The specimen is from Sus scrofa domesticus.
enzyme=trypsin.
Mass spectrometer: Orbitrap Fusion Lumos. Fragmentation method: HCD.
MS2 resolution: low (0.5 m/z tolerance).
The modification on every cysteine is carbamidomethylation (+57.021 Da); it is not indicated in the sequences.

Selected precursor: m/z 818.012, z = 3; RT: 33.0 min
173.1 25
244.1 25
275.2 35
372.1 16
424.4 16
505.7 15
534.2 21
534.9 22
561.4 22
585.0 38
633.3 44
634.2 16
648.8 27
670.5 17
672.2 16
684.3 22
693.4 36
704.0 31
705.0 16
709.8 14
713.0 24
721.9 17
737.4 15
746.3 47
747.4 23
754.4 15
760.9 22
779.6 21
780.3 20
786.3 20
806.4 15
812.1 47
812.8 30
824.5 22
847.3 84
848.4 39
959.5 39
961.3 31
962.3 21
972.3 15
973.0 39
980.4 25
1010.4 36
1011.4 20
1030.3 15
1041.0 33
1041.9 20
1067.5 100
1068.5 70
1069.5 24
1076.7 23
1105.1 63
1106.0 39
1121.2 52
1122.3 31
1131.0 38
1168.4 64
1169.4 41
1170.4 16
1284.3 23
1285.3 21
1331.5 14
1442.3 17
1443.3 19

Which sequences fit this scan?
DGAGAYHCECYTGYTLNEDKK
Certainty: near certain

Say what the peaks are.
y2 (275.2), y5 (633.3), y6 (746.3), y7 (847.3), y7++ (424.4), y8 (1010.4), y8++ (505.7), y9 (1067.5), y9++ (534.2), y10 (1168.4), y10++ (585.0), y11 (1331.5), y15++ (959.5), y16++ (1041.0), y17++ (1076.7), y18++ (1105.1), y19+++ (760.9), y20+++ (779.6), b2 (173.1), b3 (244.1), b7 (672.2), b9 (961.3), b10 (1121.2), b10++ (561.4), b11 (1284.3), b12++ (693.4), b13++ (721.9), b12-H2O++ (684.3), b5 or y3-H2O (372.1), y12-H2O++ or y18+++ (737.4), p-H2O+++ (812.1), y5 M+1 (634.2), y6 M+1 (747.4), y7 M+1 (848.4), b9 M+1 (962.3), y8 M+1 (1011.4), y9 M+1 (1068.5), b10 M+1 (1122.3), y10 M+1 (1169.4), b11 M+1 (1285.3)

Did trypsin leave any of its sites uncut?
Cleavage did not occur after K20; the total is 1.

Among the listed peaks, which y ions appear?
y2, y5, y6, y7, y8, y9, y10, y11, y15, y16, y17, y18, y19 and y20.